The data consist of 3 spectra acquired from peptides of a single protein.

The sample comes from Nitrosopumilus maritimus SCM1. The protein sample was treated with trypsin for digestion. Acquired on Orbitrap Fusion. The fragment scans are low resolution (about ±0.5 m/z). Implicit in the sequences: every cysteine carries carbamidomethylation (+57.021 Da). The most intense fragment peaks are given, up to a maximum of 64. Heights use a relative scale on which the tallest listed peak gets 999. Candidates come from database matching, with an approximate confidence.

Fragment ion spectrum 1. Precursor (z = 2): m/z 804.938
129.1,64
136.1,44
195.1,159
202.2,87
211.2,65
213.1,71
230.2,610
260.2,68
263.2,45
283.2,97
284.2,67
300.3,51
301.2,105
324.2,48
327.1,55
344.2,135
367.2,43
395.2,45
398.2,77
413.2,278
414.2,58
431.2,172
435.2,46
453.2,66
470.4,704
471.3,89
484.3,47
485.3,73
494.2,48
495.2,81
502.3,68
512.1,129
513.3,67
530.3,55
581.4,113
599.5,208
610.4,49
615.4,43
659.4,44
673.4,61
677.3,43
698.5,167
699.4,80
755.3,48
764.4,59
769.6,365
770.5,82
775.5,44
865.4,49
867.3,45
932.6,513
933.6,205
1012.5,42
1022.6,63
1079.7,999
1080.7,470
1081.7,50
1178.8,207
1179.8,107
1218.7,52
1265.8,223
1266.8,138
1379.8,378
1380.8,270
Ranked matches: {"TQNSVFYAVEPLIK": "99%"}
Annotation: 129.1 (y1-H2O) | 136.1 (imm. Y) | 202.2 (a2) | 213.1 (b2-NH3) | 230.2 (b2) | 260.2 (y2) | 327.1 (b3-NH3) | 344.2 (b3) | 413.2 (b4-H2O) | 431.2 (b4) | 470.4 (y4) | 471.3 (y4 isotope) | 502.3 (a5) | 530.3 (b5) | 581.4 (y5-H2O) | 599.5 (y5) | 659.4 (b6-H2O) | 677.3 (b6) | 698.5 (y6) | 699.4 (y6 isotope) | 769.6 (y7) | 770.5 (y7 isotope) | 932.6 (y8) | 933.6 (y8 isotope) | 1079.7 (y9) | 1080.7 (y9 isotope) | 1178.8 (y10) | 1179.8 (y10 isotope) | 1218.7 (b11-H2O) | 1265.8 (y11) | 1266.8 (y11 isotope) | 1379.8 (y12) | 1380.8 (y12 isotope)

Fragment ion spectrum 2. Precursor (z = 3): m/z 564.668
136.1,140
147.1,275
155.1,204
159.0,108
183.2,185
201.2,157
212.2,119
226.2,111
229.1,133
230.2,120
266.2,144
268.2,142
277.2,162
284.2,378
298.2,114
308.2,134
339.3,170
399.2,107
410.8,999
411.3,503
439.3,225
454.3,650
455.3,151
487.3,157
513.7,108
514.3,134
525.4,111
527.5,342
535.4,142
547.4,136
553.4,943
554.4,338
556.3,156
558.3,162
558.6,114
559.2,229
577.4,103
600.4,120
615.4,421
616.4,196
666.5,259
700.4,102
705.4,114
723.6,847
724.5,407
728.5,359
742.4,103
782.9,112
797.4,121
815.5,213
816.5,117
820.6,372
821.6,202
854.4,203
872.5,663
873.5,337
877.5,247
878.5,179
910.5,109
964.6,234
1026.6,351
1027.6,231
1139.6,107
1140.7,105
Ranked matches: {"KPIFELSGPGIVGIHK": "99%"}
Annotation: 147.1 (y1) | 226.2 (b2) | 266.2 (y2-H2O) | 284.2 (y2) | 308.2 (b5^2) | 339.3 (b3) | 410.8 (y8^2) | 439.3 (y9^2) | 454.3 (y4) | 455.3 (y4 isotope) | 513.7 (b10^2) | 535.4 (y5-H2O) | 553.4 (y5) | 554.4 (y5 isotope) | 615.4 (b5) | 616.4 (b5 isotope) | 666.5 (y6) | 723.6 (y7) | 724.5 (y7 isotope) | 728.5 (b6) | 797.4 (b7-H2O) | 815.5 (b7) | 816.5 (b7 isotope) | 820.6 (y8) | 821.6 (y8 isotope) | 872.5 (b8) | 873.5 (b8 isotope) | 877.5 (y9) | 878.5 (y9 isotope) | 964.6 (y10) | 1026.6 (b10) | 1027.6 (b10 isotope) | 1139.6 (b11)

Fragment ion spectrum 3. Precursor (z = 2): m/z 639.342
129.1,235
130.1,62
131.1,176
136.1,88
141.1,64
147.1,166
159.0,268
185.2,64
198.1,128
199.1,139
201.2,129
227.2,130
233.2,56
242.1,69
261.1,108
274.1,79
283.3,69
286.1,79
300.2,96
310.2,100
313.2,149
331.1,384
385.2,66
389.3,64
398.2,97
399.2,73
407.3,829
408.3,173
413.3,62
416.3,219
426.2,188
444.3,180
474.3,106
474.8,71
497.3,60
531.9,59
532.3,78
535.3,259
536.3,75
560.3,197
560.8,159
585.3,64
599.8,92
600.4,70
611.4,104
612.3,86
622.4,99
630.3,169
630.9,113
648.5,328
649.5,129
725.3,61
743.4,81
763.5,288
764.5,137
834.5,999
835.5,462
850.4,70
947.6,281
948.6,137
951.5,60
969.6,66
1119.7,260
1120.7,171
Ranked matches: {"GTGDIADIKPYK": "99%"}
Annotation: 129.1 (y1-H2O) | 131.1 (a2) | 136.1 (imm. Y) | 141.1 (b2-H2O) | 147.1 (y1) | 159.0 (b2) | 198.1 (b3-H2O) | 199.1 (b3-NH3) | 310.2 (y2) | 313.2 (b4-H2O) | 331.1 (b4) | 389.3 (y3-H2O) | 407.3 (y3) | 408.3 (y3 isotope) | 416.3 (a5) | 426.2 (b5-H2O) | 444.3 (b5) | 474.3 (y8^2) | 497.3 (b6-H2O) | 531.9 (y9^2) | 535.3 (y4) | 536.3 (y4 isotope) | 560.3 (y10^2) | 648.5 (y5) | 649.5 (y5 isotope) | 725.3 (b8-H2O) | 743.4 (b8) | 763.5 (y6) | 764.5 (y6 isotope) | 834.5 (y7) | 835.5 (y7 isotope) | 947.6 (y8) | 948.6 (y8 isotope) | 951.5 (b10-NH3) | 1119.7 (y10) | 1120.7 (y10 isotope)

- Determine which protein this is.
  Cobyrinic acid ac-diamide synthase (Nmar_1214, A9A5V5).

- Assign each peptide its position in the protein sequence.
  TQNSVFYAVEPLIK (61-74), GTGDIADIKPYK (75-86), KPIFELSGPGIVGIHK (294-309).

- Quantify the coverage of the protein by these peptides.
  Residue count: 42 covered of 330 total (13%).